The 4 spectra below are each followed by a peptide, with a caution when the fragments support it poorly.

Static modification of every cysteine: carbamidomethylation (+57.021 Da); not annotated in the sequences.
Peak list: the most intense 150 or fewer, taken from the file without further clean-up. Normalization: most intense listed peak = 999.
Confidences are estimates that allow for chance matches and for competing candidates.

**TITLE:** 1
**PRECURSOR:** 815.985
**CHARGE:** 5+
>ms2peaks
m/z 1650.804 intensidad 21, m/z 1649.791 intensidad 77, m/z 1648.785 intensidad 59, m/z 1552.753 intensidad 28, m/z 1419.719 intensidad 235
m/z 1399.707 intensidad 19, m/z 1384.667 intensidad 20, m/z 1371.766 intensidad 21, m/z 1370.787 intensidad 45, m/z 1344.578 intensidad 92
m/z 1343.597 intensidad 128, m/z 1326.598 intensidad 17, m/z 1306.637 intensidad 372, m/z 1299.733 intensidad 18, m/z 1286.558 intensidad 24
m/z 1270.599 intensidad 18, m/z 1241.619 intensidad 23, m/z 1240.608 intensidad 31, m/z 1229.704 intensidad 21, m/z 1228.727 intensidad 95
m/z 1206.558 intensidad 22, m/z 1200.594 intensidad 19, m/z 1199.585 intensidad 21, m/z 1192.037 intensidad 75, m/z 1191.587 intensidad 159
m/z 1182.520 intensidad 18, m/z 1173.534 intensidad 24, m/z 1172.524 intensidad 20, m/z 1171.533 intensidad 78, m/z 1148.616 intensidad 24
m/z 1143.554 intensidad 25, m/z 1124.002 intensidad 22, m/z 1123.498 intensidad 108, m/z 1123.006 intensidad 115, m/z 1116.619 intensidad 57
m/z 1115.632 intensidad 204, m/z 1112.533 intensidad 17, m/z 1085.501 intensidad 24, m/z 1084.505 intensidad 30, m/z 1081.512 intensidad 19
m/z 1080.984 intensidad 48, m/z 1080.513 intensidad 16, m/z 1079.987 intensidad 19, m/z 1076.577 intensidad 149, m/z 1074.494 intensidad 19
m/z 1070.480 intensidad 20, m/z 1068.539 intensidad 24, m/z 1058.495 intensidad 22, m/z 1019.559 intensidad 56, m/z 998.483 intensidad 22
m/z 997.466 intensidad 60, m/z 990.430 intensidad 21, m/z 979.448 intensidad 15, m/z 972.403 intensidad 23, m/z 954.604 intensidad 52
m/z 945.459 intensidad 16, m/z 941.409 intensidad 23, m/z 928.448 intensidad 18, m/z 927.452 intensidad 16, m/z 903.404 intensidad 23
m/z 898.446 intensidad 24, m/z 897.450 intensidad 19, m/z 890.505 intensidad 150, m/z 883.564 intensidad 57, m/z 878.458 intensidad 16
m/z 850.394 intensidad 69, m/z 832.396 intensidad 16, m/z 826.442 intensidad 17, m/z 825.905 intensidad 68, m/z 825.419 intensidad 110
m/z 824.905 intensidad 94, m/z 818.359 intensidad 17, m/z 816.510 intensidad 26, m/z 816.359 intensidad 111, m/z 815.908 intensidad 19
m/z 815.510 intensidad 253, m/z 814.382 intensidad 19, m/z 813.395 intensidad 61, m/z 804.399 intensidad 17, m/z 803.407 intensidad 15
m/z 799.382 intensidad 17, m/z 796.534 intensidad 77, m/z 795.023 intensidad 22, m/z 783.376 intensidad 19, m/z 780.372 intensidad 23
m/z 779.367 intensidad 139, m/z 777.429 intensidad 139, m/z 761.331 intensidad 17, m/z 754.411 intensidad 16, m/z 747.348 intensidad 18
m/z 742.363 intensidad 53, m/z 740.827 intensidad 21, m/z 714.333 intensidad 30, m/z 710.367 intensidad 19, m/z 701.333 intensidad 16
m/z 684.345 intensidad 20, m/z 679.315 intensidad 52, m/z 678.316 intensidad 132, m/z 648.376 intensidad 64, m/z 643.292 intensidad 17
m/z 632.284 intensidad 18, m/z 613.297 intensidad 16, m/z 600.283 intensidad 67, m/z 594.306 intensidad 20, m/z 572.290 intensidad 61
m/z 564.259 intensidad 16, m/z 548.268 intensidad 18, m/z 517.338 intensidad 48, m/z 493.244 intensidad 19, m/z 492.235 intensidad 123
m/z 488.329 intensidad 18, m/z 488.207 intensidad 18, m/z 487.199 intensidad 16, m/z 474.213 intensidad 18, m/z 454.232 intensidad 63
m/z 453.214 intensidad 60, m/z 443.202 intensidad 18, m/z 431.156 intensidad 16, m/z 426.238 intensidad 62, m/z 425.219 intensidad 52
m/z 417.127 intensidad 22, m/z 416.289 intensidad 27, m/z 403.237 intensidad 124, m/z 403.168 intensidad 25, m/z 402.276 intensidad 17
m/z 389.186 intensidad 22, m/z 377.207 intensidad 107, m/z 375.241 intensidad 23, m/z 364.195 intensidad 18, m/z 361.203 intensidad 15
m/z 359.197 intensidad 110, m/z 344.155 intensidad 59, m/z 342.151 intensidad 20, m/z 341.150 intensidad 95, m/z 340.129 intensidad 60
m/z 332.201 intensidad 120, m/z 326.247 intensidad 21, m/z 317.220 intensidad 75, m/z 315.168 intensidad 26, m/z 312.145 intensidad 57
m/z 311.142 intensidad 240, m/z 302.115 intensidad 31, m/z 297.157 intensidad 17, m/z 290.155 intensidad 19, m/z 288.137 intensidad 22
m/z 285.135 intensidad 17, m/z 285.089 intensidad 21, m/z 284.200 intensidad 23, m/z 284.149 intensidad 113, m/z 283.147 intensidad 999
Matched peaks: none made
Assignment: no peptide assigned

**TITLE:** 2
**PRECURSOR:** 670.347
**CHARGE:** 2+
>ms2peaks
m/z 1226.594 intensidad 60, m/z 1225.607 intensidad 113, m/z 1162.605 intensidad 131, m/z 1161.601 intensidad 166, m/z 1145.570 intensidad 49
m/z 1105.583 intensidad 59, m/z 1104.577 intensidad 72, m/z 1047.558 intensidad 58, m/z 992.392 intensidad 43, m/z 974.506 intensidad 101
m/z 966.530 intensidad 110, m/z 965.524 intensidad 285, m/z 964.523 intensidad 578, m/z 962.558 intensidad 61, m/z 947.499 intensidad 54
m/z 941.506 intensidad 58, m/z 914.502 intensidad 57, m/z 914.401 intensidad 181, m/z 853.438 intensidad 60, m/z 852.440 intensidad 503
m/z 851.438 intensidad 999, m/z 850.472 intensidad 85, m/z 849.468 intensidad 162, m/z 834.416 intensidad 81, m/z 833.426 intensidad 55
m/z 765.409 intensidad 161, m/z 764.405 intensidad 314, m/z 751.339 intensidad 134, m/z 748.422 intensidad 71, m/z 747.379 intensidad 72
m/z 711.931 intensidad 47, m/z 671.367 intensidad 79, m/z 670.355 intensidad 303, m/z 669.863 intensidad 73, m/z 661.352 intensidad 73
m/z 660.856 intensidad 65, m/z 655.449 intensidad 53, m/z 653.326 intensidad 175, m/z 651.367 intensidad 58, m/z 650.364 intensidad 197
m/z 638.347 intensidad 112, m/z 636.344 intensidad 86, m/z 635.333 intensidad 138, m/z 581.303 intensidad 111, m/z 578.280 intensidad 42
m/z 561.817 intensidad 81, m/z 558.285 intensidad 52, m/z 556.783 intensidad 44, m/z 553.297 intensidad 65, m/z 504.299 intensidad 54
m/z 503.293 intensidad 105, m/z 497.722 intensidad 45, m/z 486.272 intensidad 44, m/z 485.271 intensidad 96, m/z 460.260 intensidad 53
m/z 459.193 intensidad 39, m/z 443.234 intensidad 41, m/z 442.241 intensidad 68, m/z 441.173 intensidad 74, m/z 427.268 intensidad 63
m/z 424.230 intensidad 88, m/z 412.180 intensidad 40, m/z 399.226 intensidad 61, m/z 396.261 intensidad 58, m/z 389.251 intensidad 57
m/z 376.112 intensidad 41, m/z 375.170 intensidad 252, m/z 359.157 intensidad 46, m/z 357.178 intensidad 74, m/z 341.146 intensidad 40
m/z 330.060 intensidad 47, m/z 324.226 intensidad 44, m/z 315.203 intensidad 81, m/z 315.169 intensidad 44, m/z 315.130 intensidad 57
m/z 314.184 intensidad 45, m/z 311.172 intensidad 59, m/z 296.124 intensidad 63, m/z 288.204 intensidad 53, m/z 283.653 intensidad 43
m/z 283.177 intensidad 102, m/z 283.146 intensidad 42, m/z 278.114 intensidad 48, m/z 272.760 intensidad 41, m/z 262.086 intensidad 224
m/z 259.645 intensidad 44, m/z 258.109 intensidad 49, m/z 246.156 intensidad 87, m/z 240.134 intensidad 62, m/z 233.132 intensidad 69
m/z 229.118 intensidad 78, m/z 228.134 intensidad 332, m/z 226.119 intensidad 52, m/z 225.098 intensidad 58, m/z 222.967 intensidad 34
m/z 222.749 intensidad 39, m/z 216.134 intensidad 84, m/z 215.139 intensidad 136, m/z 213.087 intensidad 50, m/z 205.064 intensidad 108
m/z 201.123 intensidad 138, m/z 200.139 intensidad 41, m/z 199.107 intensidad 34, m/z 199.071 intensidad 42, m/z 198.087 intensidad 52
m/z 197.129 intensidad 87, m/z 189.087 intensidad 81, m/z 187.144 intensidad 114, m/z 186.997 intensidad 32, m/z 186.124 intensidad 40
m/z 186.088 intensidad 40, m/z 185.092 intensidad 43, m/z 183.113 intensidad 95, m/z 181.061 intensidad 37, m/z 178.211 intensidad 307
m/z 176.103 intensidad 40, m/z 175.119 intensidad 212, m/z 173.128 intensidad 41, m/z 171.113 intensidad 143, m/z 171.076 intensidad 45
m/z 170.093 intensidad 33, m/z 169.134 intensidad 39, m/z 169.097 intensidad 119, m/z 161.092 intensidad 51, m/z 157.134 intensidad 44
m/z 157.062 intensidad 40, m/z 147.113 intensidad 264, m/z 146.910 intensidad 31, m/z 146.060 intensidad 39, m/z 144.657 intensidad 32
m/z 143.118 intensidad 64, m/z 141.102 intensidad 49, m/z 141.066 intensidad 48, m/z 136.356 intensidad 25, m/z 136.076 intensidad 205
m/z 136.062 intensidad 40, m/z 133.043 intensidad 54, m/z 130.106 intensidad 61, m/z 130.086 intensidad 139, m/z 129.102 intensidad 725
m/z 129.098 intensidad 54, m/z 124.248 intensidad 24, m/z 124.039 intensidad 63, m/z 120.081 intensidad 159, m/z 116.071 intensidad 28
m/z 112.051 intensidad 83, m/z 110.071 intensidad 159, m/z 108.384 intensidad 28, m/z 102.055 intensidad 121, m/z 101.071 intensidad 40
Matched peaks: 175.119 -> y1+ +R, 288.204 -> y2+ +I, 389.251 -> y3+ +T, 503.293 -> y4+ +N, 650.364 -> y5+ +F, 764.405 -> y6+ +N, 851.438 -> y7+ +S, 964.523 -> y8+ +L, 1225.607 -> y11+ +GGM[+15.9949], 171.113 -> b2+ +LG, 228.134 -> b3+ +G, 375.170 -> b4+ +M[+15.9949], 747.379 -> y6-NH3+, 833.426 -> y7-H2O+, 834.416 -> y7-NH3+, 947.499 -> y8-NH3+, 1047.558 -> y9-CH4SO+, 1104.577 -> y10-CH4SO+, 1161.601 -> y11-CH4SO+, 311.172 -> b4-CH4SO+, 143.118 -> a2+, 200.139 -> a3+, 262.086 -> internal GGM[+15.9949], 315.169 -> internal LSN, 120.081 -> F immonium, 504.299 -> y4+ isotope, 651.367 -> y5+ isotope, 765.409 -> y6+ isotope, 852.440 -> y7+ isotope, 853.438 -> y7+ 2nd isotope, 965.524 -> y8+ isotope, 966.530 -> y8+ 2nd isotope, 1105.583 -> y10-CH4SO+ isotope, 1162.605 -> y11-CH4SO+ isotope, 1226.594 -> y11+ isotope
Assignment: LGGM[+15.9949]LSNFNTIR selected as M+1
Estimated probability: 0.99

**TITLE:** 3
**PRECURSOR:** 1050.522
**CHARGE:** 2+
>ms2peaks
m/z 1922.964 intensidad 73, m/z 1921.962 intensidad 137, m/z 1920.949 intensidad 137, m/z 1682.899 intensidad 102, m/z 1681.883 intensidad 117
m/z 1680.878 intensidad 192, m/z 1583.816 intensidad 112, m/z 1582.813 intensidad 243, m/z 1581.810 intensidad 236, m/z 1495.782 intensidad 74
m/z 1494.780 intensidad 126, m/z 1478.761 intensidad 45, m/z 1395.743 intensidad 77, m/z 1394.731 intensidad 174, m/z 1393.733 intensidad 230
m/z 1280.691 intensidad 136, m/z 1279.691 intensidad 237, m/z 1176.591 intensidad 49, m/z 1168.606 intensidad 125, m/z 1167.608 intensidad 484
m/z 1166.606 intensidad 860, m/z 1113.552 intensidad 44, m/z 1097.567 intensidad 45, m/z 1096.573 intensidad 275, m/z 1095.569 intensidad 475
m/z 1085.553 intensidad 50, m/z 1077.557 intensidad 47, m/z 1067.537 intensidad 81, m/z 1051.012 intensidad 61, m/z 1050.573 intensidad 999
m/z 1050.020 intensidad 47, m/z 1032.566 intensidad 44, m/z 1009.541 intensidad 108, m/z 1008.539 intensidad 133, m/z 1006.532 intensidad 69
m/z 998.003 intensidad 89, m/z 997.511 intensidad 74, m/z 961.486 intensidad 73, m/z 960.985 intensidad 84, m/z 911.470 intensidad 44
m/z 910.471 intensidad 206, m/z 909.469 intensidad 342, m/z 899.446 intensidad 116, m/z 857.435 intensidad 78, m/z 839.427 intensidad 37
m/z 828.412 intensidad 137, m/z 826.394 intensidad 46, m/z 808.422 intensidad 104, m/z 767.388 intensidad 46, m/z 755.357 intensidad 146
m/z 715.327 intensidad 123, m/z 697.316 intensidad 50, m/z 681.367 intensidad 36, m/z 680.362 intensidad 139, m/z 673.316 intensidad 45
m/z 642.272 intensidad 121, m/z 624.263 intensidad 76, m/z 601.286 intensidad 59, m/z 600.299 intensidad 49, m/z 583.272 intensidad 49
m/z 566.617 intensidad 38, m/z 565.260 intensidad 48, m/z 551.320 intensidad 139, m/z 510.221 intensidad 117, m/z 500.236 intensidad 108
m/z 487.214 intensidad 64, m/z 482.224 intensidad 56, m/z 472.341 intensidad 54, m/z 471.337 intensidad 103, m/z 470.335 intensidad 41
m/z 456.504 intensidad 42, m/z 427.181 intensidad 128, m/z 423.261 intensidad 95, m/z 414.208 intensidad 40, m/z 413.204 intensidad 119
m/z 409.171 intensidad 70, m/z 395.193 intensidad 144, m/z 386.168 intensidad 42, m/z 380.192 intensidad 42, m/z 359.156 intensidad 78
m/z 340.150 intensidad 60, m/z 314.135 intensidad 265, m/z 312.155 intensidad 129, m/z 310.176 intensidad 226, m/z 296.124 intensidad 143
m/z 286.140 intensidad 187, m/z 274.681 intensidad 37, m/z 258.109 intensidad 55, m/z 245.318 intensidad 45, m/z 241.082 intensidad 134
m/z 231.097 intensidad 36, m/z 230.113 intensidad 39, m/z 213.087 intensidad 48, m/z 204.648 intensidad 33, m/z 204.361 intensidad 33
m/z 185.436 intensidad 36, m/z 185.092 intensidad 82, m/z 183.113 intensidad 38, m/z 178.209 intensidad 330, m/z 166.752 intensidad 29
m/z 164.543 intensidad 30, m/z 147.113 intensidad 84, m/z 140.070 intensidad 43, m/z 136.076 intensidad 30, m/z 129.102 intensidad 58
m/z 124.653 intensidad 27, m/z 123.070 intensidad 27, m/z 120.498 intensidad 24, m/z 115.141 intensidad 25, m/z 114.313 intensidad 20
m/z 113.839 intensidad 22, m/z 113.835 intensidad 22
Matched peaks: 147.113 -> y1+ +K, 310.176 -> y2+ +Y, 423.261 -> y3+ +I, 551.320 -> y4+ +Q, 680.362 -> y5+ +E, 808.422 -> y6+ +Q, 909.469 -> y7+ +T, 1008.539 -> y8+ +V, 1095.569 -> y9+ +S, 1166.606 -> y10+ +A, 1279.691 -> y11+ +I, 1393.733 -> y12+ +N, 1494.780 -> y13+ +T, 1581.810 -> y14+ +S, 1680.878 -> y15+ +V, 129.102 -> y1-H2O+, 1077.557 -> y9-H2O+, 213.087 -> internal ET-H2O, 230.113 -> internal TQ, 231.097 -> internal ET, 258.109 -> internal QE, 359.156 -> internal TQE, 386.168 -> internal QEQ, 487.214 -> internal TQEQ, 136.076 -> Y immonium, 681.367 -> y5+ isotope, 910.471 -> y7+ isotope, 911.470 -> y7+ 2nd isotope, 1009.541 -> y8+ isotope, 1096.573 -> y9+ isotope, 1097.567 -> y9+ 2nd isotope, 1167.608 -> y10+ isotope, 1168.606 -> y10+ 2nd isotope, 1280.691 -> y11+ isotope, 1394.731 -> y12+ isotope, 1395.743 -> y12+ 2nd isotope, 1495.782 -> y13+ isotope, 1582.813 -> y14+ isotope, 1583.816 -> y14+ 2nd isotope, 1681.883 -> y15+ isotope, 1682.899 -> y15+ 2nd isotope
Assignment: [+42.0106]-M[+15.9949]ETVSTNIASVTQEQIYK
Estimated probability: 0.90

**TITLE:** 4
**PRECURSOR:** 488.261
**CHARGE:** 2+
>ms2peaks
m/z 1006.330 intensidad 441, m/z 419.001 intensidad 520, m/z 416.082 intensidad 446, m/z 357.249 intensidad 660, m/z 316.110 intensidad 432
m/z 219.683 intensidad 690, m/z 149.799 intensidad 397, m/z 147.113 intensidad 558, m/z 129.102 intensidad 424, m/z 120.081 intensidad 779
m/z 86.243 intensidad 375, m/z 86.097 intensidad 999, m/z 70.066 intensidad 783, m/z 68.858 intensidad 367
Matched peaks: none made
Assignment: none found

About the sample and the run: The sample is from Borreliella burgdorferi. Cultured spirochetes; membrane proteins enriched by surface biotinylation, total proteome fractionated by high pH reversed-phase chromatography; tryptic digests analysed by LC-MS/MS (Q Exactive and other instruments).